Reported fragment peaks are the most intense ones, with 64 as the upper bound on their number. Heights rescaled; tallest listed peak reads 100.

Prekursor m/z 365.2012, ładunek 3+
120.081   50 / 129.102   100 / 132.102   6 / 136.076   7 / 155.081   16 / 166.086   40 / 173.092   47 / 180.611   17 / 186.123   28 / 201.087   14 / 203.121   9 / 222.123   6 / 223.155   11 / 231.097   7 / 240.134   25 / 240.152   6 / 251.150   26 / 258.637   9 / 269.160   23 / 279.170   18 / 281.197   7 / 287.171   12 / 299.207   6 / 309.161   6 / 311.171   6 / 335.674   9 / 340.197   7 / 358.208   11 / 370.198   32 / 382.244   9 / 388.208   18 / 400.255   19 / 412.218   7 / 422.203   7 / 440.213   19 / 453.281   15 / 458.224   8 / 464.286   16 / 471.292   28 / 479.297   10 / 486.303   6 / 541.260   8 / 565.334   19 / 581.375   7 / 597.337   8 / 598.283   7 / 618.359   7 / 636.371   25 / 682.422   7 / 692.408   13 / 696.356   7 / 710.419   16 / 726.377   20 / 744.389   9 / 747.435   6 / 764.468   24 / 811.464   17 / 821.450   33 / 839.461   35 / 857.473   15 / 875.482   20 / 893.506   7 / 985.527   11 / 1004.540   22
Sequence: AEEKATGKLF
Posterior probability: 0.99
Monoisotopic mass: 1092.5815 Da | Mass error: +0.2 ppm | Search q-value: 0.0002 | Protein's organism: Homo sapiens | Precursor neutral mass: 1092.582 Da | Order not fixed by the main ion series: A1-E2, G7-K8
What each peak is:
120.081: F immonium
166.086: y_1
173.092: a_2
201.087: b_2
269.160: internal-TGK-18
279.170: y_2
287.171: internal-TGK
299.207: internal-GKL
358.208: internal-KATG
400.255: internal-TGKL
440.213: b_4-18
458.224: b_4
464.286: y_4
565.334: y_5
618.359: y_6-18
636.371: y_6
747.435: y_7-17
764.468: y_7
893.506: y_8
1004.540: y_9-18

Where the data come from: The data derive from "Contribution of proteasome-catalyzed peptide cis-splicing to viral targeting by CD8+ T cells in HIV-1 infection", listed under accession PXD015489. Sampled organism(s): Homo sapiens. Conditions of this sample: strain: C8166; material: T cell line cells; treatment: uninfected; extract: HLA class I-bound peptides (W6/32 immunoprecipitation). The experiment did not involve protease digestion of the sample. Which instrument? Orbitrap Fusion Lumos.